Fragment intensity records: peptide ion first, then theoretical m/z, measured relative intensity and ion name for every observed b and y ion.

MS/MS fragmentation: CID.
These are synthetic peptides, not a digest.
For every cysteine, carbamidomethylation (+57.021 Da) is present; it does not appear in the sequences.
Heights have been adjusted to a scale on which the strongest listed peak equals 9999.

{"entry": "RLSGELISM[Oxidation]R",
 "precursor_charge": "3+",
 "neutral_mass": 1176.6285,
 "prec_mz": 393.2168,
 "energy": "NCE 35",
 "m_z": [175.119, 179.116, 205.097, 207.627, 261.639, 270.192, 272.148, 318.181, 322.154, 328.690, 382.702, 385.232, 409.186, 411.213, 414.246, 428.748, 502.266, 511.271, 522.270, 543.289, 635.354, 656.373, 764.397, 769.457],
 "ab": [313, 16, 735, 25, 3999, 103, 502, 1966, 1012, 2832, 565, 8866, 9999, 424, 202, 1383, 359, 99, 3393, 3679, 279, 5878, 15, 393],
 "ann": ["y1", "b3++", "y3++", "b4++", "y4++", "b2", "b5++", "y5++", "y2", "b6++", "y6++", "b7++", "y3", "y7++", "b4", "b8++", "b9++", "y9++", "y4", "b5", "y5", "b6", "y6", "b7"]}

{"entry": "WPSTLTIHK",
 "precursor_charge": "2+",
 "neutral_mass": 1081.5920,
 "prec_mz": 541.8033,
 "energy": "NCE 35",
 "m_z": [249.655, 284.139, 284.172, 306.197, 356.721, 371.171, 397.256, 400.237, 448.764, 468.751, 472.219, 498.303, 585.303, 611.388, 686.351, 712.435, 799.435, 799.467, 896.520, 936.494],
 "ab": [133, 3315, 3315, 139, 137, 1278, 671, 2946, 7504, 2192, 716, 2372, 625, 1405, 300, 2849, 9999, 9999, 6132, 3510],
 "ann": ["y4++", "b2", "y2", "y5++", "y6++", "b3", "y3", "y7++", "y8++", "b8++", "b4", "y4", "b5", "y5", "b6", "y6", "b7", "y7", "y8", "b8"]}

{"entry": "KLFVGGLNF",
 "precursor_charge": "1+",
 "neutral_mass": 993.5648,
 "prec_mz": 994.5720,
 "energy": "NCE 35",
 "m_z": [280.129, 389.255, 393.213, 450.235, 488.323, 507.256, 545.345, 602.366, 606.325, 715.450, 753.393, 829.493, 866.477],
 "ab": [54, 441, 155, 159, 3244, 430, 1459, 1592, 1954, 9999, 2301, 8608, 1080],
 "ann": ["y2", "b3", "y3", "y4", "b4", "y5", "b5", "b6", "y6", "b7", "y7", "b8", "y8"]}

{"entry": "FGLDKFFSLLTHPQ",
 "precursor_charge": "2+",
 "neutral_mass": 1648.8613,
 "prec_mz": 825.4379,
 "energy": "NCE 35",
 "m_z": [244.129, 318.181, 381.188, 398.222, 428.224, 433.208, 482.236, 528.282, 545.290, 561.303, 595.320, 609.338, 635.348, 666.851, 703.877, 708.372, 708.404, 723.393, 751.904, 752.403, 795.436, 855.440, 942.472, 942.504, 1055.556, 1089.573, 1168.640, 1217.668, 1269.688, 1332.695, 1406.747, 1445.779, 1502.800, 1503.799],
 "ab": [1942, 385, 1025, 25, 16, 2959, 1421, 126, 117, 1816, 3525, 2010, 197, 1866, 3469, 6733, 6733, 801, 2822, 2822, 5190, 3437, 9999, 9999, 3276, 9770, 3269, 1981, 3559, 612, 8852, 82, 266, 198],
 "ann": ["y2", "b3", "y3", "y7++", "b7++", "b4", "y4", "b9++", "y9++", "b5", "y5", "y10++", "b11++", "y11++", "b12++", "b6", "y6", "y12++", "y13++", "b13++", "y7", "b7", "b8", "y8", "b9", "y9", "b10", "y10", "b11", "y11", "b12", "y12", "y13", "b13"]}

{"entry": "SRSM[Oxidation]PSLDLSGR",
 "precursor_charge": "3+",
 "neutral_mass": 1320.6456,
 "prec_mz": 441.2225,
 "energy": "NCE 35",
 "m_z": [160.090, 166.090, 175.119, 216.632, 232.140, 239.608, 244.140, 274.145, 288.134, 319.172, 330.687, 331.650, 374.203, 388.192, 422.730, 432.257, 478.208, 496.247, 502.247, 539.763, 545.763, 547.283, 574.274, 575.261, 617.814, 660.367, 662.293, 747.400, 775.377, 844.452, 890.404],
 "ab": [13, 62, 175, 386, 1243, 212, 218, 727, 109, 4350, 1278, 8105, 592, 9999, 3567, 6425, 1920, 266, 3530, 334, 2607, 9931, 333, 384, 54, 5981, 1540, 114, 628, 83, 361],
 "ann": ["y3++", "b3++", "y1", "y4++", "y2", "b4++", "b2", "y5++", "b5++", "y3", "y6++", "b6++", "y7++", "b7++", "y8++", "y4", "b4", "y9++", "b9++", "y10++", "b10++", "y5", "b11++", "b5", "y11++", "y6", "b6", "y7", "b7", "y8", "b8"]}

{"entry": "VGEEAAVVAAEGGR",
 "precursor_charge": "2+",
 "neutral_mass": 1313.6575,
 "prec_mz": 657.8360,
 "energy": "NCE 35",
 "m_z": [232.140, 286.140, 289.162, 330.177, 415.182, 415.230, 418.204, 486.219, 489.242, 515.270, 557.257, 560.279, 579.791, 608.302, 755.393, 758.416, 826.430, 829.453, 897.468, 900.490, 1026.510, 1029.532, 1083.532, 1140.553, 1158.575, 1215.596],
 "ab": [354, 451, 2839, 205, 1122, 1122, 4367, 1883, 9198, 44, 5053, 9999, 433, 161, 6113, 7304, 6337, 5883, 3154, 2280, 2573, 874, 655, 332, 65, 151],
 "ann": ["y2", "b3", "y3", "y7++", "b4", "y9++", "y4", "b5", "y5", "y11++", "b6", "y6", "y12++", "y13++", "b8", "y8", "b9", "y9", "b10", "y10", "b11", "y11", "b12", "b13", "y12", "y13"]}

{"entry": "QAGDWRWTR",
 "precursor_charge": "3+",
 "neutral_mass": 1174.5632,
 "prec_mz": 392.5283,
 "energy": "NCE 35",
 "m_z": [175.119, 200.103, 231.627, 257.124, 276.167, 309.677, 372.151, 402.717, 460.230, 462.246, 488.741, 501.233, 524.260, 558.231, 618.347, 714.332, 804.426],
 "ab": [1136, 73, 62, 64, 189, 526, 1211, 9999, 687, 324, 1507, 283, 144, 532, 8, 8, 15],
 "ann": ["y1", "b2", "y3++", "b3", "y2", "y4++", "b4", "y5++", "y6++", "y3", "y7++", "b8++", "y8++", "b5", "y4", "b6", "y5"]}

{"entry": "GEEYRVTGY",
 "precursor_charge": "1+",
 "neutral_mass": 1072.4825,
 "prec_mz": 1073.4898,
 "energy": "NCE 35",
 "m_z": [316.114, 340.150, 439.219, 479.177, 595.320, 635.278, 734.347, 758.383, 835.394, 887.426, 892.416, 1016.468],
 "ab": [73, 38, 84, 122, 1020, 1861, 307, 9999, 260, 5019, 814, 56],
 "ann": ["b3", "y3", "y4", "b4", "y5", "b5", "b6", "y6", "b7", "y7", "b8", "y8"]}

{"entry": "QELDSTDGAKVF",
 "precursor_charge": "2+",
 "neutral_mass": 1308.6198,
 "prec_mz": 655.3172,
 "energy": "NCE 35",
 "m_z": [258.108, 265.155, 369.195, 371.193, 393.250, 412.711, 464.287, 470.225, 486.219, 521.308, 523.243, 526.767, 572.778, 591.288, 636.335, 674.299, 737.383, 789.326, 824.415, 846.348, 917.385, 939.442, 1045.480, 1052.526, 1144.548, 1181.568],
 "ab": [681, 1837, 102, 584, 3032, 80, 254, 442, 600, 2082, 495, 586, 9999, 771, 1990, 345, 1193, 903, 2169, 120, 1413, 1966, 1618, 1942, 323, 150],
 "ann": ["b2", "y2", "y7++", "b3", "y3", "y8++", "y4", "y9++", "b4", "y5", "b10++", "y10++", "b11++", "y11++", "y6", "b6", "y7", "b7", "y8", "b8", "b9", "y9", "b10", "y10", "b11", "y11"]}

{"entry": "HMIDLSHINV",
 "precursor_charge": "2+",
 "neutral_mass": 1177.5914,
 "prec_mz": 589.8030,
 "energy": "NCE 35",
 "m_z": [232.129, 269.107, 285.156, 341.698, 345.213, 349.171, 382.191, 399.211, 417.700, 474.242, 482.272, 497.218, 531.263, 569.304, 610.302, 682.388, 697.334, 797.415, 834.393, 910.499, 947.477, 1041.540, 1061.520],
 "ab": [1141, 3964, 91, 56, 541, 10, 731, 53, 8900, 5761, 806, 1863, 9999, 810, 928, 1492, 1127, 1666, 2329, 5873, 3479, 1688, 44],
 "ann": ["y2", "b2", "y5++", "y6++", "y3", "b6++", "b3", "y7++", "b7++", "b8++", "y4", "b4", "b9++", "y5", "b5", "y6", "b6", "y7", "b7", "y8", "b8", "y9", "b9"]}

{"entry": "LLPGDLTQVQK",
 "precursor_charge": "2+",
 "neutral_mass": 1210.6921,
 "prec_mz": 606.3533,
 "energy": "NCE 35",
 "m_z": [227.175, 275.171, 324.228, 374.240, 381.250, 416.232, 493.269, 496.277, 502.298, 549.811, 710.408, 716.430, 831.457, 838.467, 888.479, 937.535, 985.531, 1065.594],
 "ab": [142, 44, 7, 52, 2, 3, 9999, 38, 64, 45, 57, 37, 37, 44, 46, 44, 1095, 147],
 "ann": ["b2", "y2", "b3", "y3", "b4", "y7++", "y9++", "b5", "y4", "y10++", "b7", "y6", "y7", "b8", "y8", "b9", "y9", "b10"]}

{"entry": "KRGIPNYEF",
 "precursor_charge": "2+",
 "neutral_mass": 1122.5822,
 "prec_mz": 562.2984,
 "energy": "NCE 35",
 "m_z": [166.086, 228.158, 285.203, 295.129, 333.706, 342.225, 415.238, 455.309, 458.192, 479.759, 572.235, 666.405, 669.288, 782.372, 829.468, 839.393, 958.510, 995.495],
 "ab": [133, 2, 165, 189, 72, 67, 1330, 2839, 431, 9999, 26, 917, 2044, 23, 1664, 44, 433, 207],
 "ann": ["y1", "b4++", "b2", "y2", "b6++", "b3", "b7++", "b4", "y3", "b8++", "y4", "b6", "y5", "y6", "b7", "y7", "b8", "y8"]}

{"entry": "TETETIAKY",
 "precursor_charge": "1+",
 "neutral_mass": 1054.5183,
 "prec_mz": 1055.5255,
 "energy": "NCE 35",
 "m_z": [310.176, 332.145, 381.213, 461.188, 494.297, 562.235, 595.345, 675.320, 724.388, 746.357, 825.435, 874.452, 954.478],
 "ab": [873, 2058, 4575, 1633, 2438, 4191, 6669, 5790, 1290, 5805, 9999, 2353, 277],
 "ann": ["y2", "b3", "y3", "b4", "y4", "b5", "y5", "b6", "y6", "b7", "y7", "b8", "y8"]}

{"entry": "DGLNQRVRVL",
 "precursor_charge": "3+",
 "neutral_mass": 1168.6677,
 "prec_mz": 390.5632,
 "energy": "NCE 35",
 "m_z": [132.102, 173.056, 231.170, 286.140, 321.724, 342.675, 385.753, 387.271, 400.183, 442.775, 470.260, 486.340, 499.317, 519.794, 527.828, 528.241, 642.441, 684.342, 783.411],
 "ab": [206, 489, 96, 451, 882, 77, 326, 20, 58, 9999, 60, 679, 3618, 193, 767, 582, 12, 14, 13],
 "ann": ["y1", "b2", "y2", "b3", "y5++", "b6++", "y6++", "y3", "b4", "y7++", "b8++", "y4", "y8++", "b9++", "y9++", "b5", "y5", "b6", "b7"]}